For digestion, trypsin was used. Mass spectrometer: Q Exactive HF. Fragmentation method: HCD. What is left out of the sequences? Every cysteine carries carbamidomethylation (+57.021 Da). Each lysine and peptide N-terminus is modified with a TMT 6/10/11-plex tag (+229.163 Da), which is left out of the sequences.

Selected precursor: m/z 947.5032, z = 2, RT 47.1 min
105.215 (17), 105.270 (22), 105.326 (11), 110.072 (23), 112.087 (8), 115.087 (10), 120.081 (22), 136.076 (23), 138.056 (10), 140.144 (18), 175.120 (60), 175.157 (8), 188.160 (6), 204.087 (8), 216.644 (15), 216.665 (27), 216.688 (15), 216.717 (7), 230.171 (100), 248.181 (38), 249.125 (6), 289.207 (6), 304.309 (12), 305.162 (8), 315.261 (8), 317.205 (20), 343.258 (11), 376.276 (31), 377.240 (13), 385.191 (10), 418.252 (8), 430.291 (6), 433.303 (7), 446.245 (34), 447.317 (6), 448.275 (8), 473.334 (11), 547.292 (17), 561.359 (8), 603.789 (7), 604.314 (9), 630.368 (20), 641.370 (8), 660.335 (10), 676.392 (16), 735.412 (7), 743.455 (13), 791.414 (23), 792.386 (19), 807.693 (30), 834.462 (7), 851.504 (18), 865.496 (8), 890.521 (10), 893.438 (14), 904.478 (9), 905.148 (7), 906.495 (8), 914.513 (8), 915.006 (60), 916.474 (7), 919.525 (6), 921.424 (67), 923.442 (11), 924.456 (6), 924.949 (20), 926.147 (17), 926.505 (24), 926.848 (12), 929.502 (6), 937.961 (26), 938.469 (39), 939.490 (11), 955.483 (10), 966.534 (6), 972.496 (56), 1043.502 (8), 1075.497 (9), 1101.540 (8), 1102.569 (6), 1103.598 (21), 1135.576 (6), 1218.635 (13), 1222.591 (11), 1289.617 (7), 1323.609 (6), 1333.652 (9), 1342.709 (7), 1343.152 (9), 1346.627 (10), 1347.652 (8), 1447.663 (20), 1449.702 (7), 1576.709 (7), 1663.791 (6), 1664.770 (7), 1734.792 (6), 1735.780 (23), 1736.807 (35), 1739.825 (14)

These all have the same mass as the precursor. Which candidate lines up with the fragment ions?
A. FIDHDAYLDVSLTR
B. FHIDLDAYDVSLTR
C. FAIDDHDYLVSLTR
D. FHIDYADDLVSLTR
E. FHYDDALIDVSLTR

C, FAIDDHDYLVSLTR. Number of matched b and y ions: 4 for A, 3 for B, 14 for C, 4 for D and 4 for E.

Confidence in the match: 0.99
Peak labels: immonium H (110.072), immonium R-NH3 (112.087), immonium F (120.081), immonium Y (136.076), y1 (175.120), intact tag (230.171), b1 (377.240), b2 (448.275), b3 (561.359), b8++ (603.789), b9++ (660.335), b4 (676.392), b5 (791.414), y7-NH3 (834.462), y7 (851.504), y8 (966.534), b7 (1043.502), y9 (1103.598), y10 (1218.635), y11 (1333.652)